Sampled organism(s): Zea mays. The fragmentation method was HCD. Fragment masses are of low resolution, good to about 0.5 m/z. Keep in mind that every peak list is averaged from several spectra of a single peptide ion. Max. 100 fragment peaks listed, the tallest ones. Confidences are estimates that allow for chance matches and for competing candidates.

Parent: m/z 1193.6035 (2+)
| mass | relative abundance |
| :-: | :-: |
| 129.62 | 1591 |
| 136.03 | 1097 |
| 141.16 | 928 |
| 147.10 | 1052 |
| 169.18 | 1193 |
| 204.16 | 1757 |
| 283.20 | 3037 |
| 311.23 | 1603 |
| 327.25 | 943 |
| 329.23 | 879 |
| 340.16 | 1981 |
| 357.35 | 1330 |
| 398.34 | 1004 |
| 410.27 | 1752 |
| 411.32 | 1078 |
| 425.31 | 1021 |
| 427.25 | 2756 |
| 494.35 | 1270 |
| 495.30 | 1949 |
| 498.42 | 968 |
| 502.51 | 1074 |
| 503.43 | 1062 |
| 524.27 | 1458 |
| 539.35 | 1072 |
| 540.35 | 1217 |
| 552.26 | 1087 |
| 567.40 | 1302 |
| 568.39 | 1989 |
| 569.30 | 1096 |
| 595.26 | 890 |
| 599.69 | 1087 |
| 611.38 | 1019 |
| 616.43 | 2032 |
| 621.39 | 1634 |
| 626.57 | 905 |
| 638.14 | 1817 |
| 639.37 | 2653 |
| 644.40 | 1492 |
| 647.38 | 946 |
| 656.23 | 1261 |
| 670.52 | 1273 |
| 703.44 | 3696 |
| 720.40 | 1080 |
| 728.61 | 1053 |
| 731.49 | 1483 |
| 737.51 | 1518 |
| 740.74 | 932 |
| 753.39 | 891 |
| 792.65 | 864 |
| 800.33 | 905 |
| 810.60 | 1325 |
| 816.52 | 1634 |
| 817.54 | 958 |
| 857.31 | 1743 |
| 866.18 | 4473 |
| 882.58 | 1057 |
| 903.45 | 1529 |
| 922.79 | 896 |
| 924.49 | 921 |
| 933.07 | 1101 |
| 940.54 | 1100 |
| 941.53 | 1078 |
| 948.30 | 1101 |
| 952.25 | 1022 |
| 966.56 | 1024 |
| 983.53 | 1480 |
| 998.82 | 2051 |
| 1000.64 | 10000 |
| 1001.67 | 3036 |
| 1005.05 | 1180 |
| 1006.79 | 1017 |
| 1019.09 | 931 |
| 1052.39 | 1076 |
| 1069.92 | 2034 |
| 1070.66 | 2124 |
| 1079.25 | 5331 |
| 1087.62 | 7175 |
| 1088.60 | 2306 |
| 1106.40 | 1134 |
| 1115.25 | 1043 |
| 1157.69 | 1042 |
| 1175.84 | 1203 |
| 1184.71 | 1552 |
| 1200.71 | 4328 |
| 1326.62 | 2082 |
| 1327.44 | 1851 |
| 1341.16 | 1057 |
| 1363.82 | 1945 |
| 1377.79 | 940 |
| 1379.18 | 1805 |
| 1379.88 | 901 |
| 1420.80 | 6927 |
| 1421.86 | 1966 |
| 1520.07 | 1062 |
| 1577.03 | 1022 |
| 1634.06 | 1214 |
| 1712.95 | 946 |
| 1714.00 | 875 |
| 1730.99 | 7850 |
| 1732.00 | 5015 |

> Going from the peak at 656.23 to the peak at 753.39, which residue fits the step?
Gap 97.16: proline (P), residue mass 97.05.

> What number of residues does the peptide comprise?
26 residues long.

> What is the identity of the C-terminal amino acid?
Lysine, symbol K.

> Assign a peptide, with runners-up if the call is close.
SAAPANGSPGGVGYLSPSLSNGNALK [0.99]

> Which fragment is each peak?
147.10 y(1) +K, 502.51 y(5), 616.43 y(6) +N, 703.44 y(7) +S, 816.52 y(8) +L, 903.45 y(9) +S, 1000.64 y(10) +P, 1087.62 y(11) +S, 1200.71 y(12) +L, 1363.82 y(13) +Y, 1420.80 y(14) +G, 1577.03 y(16) +GV, 1634.06 y(17) +G, 1730.99 y(18) +P, 866.18 y(18)²⁺, 1079.25 y(23)²⁺, 327.25 b(4), 398.34 b(5) +A, 569.30 b(7) +NG, 656.23 b(8) +S, 753.39 b(9) +P, 966.56 b(12) +GGV, 427.25 y(4)-H2O, 1070.66 y(11)-NH3, 1712.95 y(18)-H2O, 141.16 b(2)-H2O, 494.35 b(6)-H2O, 495.30 b(6)-NH3, 552.26 b(7)-NH3, 639.37 b(8)-NH3, 1184.71 precursor-H2O²⁺, 136.03 immonium Y, 1001.67 y(10) M+1, 1088.60 y(11) M+1, 1421.86 y(14) M+1, 1714.00 y(18)-H2O M+1, 1732.00 y(18) M+1

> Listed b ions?
b4, b5, b7, b8, b9 and b12.

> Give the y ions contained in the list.
y1, y5, y6, y7, y8, y9, y10, y11, y12, y13, y14, y16, y17, y18 and y23.